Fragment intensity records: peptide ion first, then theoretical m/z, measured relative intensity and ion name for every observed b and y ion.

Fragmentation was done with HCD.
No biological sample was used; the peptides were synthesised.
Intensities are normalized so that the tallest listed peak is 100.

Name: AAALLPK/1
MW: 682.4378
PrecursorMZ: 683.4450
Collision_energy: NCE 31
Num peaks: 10
143.081 1 b2+
147.113 3 y1+
214.119 16 b3+
244.166 100 y2+
327.203 90 b4+
357.250 23 y3+
440.287 54 b5+
470.334 5 y4+
537.340 2 b6+
541.371 3 y5+

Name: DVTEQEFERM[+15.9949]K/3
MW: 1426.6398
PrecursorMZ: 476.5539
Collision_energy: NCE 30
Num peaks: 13
147.113 3 y1+
215.103 21 b2+
294.148 2 y2+
363.684 3 y5++
428.205 2 y6++
450.249 6 y3+
492.234 18 y7++
556.756 12 y8++
579.292 6 y4+
607.280 100 y9++
726.360 12 y5+
855.403 12 y6+
983.461 12 y7+

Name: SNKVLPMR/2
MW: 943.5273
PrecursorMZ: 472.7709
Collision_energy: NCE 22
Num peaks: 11
175.119 9 y1+
202.082 14 b2+
330.177 23 b3+
372.233 58 y6++
403.212 58 y3+
429.246 51 b4+
516.296 95 y4+
542.330 22 b5+
615.365 100 y5+
743.460 25 y6+
770.423 4 b7+

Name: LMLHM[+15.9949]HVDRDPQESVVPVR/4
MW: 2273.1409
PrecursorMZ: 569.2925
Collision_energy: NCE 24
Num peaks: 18
235.658 8 y4++
245.132 15 b2+
371.240 69 y3+
470.309 46 y4+
497.236 15 b8++
540.254 38 b13+++
593.965 15 y15+++
632.800 8 b10++
639.651 31 y16+++
656.409 15 y6+
677.346 100 y17+++
698.863 15 y12++
721.026 46 y18+++
745.356 8 b12++
785.452 15 y7+
809.877 15 b13++
853.393 23 b14++
902.927 15 b15++

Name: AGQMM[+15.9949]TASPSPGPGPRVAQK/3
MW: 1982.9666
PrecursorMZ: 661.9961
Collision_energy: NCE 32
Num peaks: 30
129.066 15 b2+
147.113 10 y1+
257.124 68 b3+
275.171 2 y2+
346.208 4 y3+
388.165 13 b4+
426.756 16 y8++
455.267 5 y9++
503.793 88 y10++
535.200 9 b5+
547.309 14 y11++
595.836 100 y12++
636.248 4 b6+
639.352 89 y13++
674.870 57 y14++
698.431 3 y6+
707.285 3 b7+
725.394 79 y15++
755.452 2 y7+
794.317 5 b8+
798.912 61 y16++
852.505 15 y8+
855.409 7 b18++
864.432 45 y17++
909.526 12 y9+
928.461 1 y18++
1006.579 38 y10+
1093.611 7 y11+
1190.664 22 y12+
1277.696 8 y13+

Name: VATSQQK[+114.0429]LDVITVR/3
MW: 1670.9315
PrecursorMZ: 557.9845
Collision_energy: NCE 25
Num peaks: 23
171.113 40 b2+
175.119 8 y1+
272.160 5 b3+
274.187 6 y2+
375.235 34 y3+
429.227 12 b7++
487.251 5 b5+
488.319 56 y4+
529.322 11 y8++
543.283 9 b9++
587.388 30 y5+
593.351 8 y9++
615.310 6 b6+
649.359 6 b11++
657.380 7 y10++
700.896 24 y11++
702.414 74 y6+
751.420 100 y12++
786.939 43 y13++
815.499 28 y7+
857.448 6 b7+
1057.636 8 y8+
1085.559 8 b9+

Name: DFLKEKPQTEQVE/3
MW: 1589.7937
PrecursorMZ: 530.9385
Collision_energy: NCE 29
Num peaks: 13
148.060 100 y1+
247.129 15 y2+
263.103 31 b2+
376.187 11 b3+
504.282 2 b4+
544.293 2 b9++
608.314 3 y10++
608.814 22 b10++
633.324 7 b5+
672.843 56 b11++
722.378 21 b12++
761.419 3 b6+
986.531 2 b8+

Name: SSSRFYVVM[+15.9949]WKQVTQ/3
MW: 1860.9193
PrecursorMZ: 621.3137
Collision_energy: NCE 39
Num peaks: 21
147.076 100 y1+
175.071 3 b2+
248.124 35 y2+
283.140 4 b5++
364.672 4 b6++
414.206 2 b7++
418.204 16 b4+
463.740 2 b8++
475.251 2 y4+
565.273 12 b5+
603.346 10 y5+
728.336 49 b6+
758.374 6 b12++
789.425 5 y6+
827.405 64 b7+
844.435 2 y13++
926.473 34 b8+
936.461 3 y7+
1073.508 16 b9+
1259.588 6 b10+
1387.683 3 b11+

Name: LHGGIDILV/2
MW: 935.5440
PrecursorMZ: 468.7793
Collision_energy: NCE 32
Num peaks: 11
118.086 24 y1+
231.170 19 y2+
251.150 25 b2+
297.156 3 b6++
308.172 4 b3+
353.698 2 b7++
365.193 7 b4+
478.277 9 b5+
593.304 85 b6+
706.388 100 b7+
819.472 10 b8+

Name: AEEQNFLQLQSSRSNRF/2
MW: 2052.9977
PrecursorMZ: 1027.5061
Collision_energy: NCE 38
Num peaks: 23
201.087 100 b2+
322.187 14 y2+
330.130 45 b3+
436.230 16 y3+
458.188 24 b4+
523.262 31 y4+
547.789 6 y9++
572.231 25 b5+
611.818 6 y10++
668.360 22 y11++
719.299 33 b6+
741.894 12 y12++
766.395 4 y6+
798.916 6 y13++
832.384 8 b7+
862.945 31 y14++
927.466 27 y15++
944.967 18 b16++
960.442 8 b8+
981.486 6 y8+
1094.570 10 y9+
1222.629 6 y10+
1335.713 8 y11+

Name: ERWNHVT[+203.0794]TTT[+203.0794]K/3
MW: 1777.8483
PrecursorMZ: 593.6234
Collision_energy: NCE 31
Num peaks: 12
147.113 38 y1+
286.151 22 b2+
362.170 100 b5++
411.704 40 b6++
586.273 35 b4+
614.291 23 b8++
653.335 6 y4+
723.332 98 b5+
822.401 92 b6+
957.462 7 y5+
1126.528 23 b7+
1227.575 21 b8+